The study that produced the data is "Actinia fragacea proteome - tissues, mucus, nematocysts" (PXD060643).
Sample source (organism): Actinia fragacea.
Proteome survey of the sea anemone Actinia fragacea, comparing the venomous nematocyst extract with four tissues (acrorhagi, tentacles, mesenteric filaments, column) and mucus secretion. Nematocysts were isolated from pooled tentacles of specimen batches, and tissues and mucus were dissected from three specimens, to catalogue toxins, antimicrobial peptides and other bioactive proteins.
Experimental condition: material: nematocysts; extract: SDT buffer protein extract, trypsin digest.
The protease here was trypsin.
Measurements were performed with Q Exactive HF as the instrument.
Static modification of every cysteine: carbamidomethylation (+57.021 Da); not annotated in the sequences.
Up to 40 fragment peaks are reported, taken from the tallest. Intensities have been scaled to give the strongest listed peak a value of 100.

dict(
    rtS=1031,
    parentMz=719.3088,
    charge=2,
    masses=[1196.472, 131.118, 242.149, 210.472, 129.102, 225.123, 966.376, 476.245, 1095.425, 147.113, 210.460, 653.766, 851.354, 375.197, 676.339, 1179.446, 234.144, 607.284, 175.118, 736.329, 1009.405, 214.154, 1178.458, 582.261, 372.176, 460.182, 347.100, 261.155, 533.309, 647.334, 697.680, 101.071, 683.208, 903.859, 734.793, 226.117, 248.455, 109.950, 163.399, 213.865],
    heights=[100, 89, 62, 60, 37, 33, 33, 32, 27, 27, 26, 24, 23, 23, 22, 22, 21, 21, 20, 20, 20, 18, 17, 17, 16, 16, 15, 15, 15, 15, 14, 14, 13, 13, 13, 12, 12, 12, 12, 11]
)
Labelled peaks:
101.07: imm. Q
129.10: y1-H2O
147.11: y1
214.15: a2
225.12: b2-NH3
242.15: b2
261.16: y2
375.20: y3
476.25: y4
607.28: y5
653.77: y11-H2O^2+
736.33: y6
851.35: y7
966.38: y8
1095.43: y9
1178.46: y10-H2O
1179.45: y10-NH3
1196.47: y10
Plausible peptides:
#1 LQTEDDEMTNNK (99%)
PTMs: none
Elemental formula: C56H92N16O26S
Calculated monoisotopic mass: 1436.6089 Da
Error: -4.1 ppm
Intensity explained: 54%
Bonds covered: 10 of 11
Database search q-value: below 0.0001
Precursor neutral mass: 1436.603 Da
Stretches of unproven order: L1-Q2